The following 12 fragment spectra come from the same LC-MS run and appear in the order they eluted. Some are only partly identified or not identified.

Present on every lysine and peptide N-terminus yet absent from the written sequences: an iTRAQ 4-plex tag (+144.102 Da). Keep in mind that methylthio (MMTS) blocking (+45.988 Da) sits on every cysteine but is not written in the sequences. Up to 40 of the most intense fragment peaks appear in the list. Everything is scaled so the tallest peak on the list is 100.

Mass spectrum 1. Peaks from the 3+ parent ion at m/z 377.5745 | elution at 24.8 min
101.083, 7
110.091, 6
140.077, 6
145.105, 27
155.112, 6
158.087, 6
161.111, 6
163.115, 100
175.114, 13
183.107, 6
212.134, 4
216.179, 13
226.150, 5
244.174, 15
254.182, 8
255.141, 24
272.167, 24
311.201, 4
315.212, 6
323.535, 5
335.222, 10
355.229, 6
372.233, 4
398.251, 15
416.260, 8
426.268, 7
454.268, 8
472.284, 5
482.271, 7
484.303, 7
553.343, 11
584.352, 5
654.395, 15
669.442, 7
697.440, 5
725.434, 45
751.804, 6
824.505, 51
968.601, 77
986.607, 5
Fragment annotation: none made
ID: not identified

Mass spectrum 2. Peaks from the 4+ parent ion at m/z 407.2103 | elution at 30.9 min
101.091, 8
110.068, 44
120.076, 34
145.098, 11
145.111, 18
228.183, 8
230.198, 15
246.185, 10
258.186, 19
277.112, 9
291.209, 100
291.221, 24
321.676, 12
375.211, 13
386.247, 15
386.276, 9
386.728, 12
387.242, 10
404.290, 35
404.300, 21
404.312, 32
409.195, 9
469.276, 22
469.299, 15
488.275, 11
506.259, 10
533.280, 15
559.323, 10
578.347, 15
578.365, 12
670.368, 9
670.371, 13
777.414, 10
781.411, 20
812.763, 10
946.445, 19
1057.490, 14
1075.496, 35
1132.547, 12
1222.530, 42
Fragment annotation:
291.209	y1 +K
404.300	y2 +L
258.186	b1 +I
386.247	b2 +Q
533.280	b3 +M[Oxidation]
946.445	b6 +HFE
1075.496	b7 +E
1222.530	b8 +M[Oxidation]
1057.490	b7-H2O
230.198	a1
110.068	imm H
ID: IQM[Oxidation]HFEEM[Oxidation]LK - 0.70

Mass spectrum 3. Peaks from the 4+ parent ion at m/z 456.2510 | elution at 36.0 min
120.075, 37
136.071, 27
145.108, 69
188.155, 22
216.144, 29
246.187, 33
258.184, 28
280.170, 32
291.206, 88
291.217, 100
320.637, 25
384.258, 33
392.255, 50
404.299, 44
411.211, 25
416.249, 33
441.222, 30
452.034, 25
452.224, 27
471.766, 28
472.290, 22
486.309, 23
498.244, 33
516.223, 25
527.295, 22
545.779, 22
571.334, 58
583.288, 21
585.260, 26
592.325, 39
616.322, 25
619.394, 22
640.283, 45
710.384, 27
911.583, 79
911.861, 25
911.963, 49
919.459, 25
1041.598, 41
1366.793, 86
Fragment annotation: none made
ID: no confident match

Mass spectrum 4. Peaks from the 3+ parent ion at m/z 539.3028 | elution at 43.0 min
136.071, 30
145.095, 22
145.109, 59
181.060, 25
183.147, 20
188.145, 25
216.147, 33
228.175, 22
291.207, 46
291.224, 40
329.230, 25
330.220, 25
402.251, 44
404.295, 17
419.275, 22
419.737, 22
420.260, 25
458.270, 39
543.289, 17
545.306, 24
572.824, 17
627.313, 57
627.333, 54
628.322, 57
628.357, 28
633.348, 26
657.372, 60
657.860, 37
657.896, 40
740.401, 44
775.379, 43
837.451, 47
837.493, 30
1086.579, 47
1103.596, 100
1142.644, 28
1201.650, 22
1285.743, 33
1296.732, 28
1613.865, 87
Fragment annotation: none made
ID: no reliable match

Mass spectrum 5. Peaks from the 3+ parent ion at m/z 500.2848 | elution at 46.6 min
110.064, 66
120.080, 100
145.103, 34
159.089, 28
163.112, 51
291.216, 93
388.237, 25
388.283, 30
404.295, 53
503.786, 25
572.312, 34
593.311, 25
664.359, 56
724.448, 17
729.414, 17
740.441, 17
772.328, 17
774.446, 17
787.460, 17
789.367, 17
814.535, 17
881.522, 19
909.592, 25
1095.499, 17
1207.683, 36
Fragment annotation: none made
ID: no peptide assigned

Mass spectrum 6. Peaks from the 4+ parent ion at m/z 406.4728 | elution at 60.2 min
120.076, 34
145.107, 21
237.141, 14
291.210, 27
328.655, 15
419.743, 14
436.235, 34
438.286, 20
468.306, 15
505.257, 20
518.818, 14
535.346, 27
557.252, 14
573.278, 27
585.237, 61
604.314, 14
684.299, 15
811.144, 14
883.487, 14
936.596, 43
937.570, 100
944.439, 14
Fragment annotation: none made
ID: no reliable match

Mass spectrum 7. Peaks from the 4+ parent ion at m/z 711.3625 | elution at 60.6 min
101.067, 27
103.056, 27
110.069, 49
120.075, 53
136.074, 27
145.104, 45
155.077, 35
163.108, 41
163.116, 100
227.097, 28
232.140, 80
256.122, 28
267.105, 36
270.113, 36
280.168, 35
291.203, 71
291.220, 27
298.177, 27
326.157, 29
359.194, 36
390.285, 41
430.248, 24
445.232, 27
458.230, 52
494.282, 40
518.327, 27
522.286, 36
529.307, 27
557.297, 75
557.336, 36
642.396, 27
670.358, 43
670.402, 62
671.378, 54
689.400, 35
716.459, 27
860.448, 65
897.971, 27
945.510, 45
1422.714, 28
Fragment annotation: none made
ID: no peptide assigned

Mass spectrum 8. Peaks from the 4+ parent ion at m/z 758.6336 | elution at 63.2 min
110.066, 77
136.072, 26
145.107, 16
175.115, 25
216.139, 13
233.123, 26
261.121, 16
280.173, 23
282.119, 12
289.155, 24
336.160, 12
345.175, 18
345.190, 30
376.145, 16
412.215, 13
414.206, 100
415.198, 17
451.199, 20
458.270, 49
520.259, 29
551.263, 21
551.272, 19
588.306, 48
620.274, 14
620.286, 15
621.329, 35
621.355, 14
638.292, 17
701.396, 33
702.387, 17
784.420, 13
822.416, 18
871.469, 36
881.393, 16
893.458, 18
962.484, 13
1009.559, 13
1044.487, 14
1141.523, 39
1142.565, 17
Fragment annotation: none made
ID: unknown

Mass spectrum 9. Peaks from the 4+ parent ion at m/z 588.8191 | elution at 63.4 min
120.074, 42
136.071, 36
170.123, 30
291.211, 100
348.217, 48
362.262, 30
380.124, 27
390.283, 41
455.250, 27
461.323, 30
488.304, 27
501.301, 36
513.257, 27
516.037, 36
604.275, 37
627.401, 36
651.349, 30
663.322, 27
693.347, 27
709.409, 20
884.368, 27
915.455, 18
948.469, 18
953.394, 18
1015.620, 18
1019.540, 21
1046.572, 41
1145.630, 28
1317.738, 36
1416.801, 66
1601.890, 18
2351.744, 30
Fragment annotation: none made
ID: none found

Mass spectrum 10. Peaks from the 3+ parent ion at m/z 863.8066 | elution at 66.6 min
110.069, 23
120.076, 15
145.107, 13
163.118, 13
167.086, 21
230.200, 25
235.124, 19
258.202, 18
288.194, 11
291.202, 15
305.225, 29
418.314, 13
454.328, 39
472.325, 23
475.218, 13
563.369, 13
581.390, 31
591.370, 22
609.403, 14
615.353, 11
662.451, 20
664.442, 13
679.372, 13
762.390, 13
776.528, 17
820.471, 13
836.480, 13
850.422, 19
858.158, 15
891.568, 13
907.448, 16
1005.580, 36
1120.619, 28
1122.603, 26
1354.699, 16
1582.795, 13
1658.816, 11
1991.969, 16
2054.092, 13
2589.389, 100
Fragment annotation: none made
ID: unidentified

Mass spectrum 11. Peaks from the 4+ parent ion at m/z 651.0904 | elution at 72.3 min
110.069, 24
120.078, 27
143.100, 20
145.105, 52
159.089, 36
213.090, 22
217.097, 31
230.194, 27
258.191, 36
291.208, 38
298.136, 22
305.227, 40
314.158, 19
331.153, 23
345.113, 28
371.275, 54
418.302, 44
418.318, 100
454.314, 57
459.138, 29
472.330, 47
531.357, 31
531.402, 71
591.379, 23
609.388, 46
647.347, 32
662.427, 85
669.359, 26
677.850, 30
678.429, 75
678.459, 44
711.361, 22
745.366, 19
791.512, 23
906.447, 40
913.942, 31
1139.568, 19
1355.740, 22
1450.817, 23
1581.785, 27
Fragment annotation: none made
ID: unassigned

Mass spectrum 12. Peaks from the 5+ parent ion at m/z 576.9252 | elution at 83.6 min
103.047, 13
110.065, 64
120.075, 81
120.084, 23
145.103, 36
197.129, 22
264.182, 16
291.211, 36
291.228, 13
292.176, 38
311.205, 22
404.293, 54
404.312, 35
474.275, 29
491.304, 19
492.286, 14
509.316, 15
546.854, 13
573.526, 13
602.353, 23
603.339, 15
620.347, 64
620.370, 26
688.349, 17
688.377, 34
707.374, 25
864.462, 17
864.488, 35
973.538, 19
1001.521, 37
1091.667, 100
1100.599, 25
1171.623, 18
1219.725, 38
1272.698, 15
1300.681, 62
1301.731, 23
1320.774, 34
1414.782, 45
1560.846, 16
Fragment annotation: none made
ID: none found

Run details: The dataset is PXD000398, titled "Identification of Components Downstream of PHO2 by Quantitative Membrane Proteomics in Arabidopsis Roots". Source species: Arabidopsis thaliana. The study searched for proteins downstream of the ubiquitin-conjugating enzyme PHO2 in Arabidopsis roots. It used iTRAQ-labelled quantitative membrane proteomics, comparing wild type and the pho2 mutant under two phosphate growth conditions, with SCX-fractionated replicate sets. Conditions of this sample: material: root; fraction: SCX fraction 48. Digestion: trypsin. Note that the instrument was TripleTOF 5600.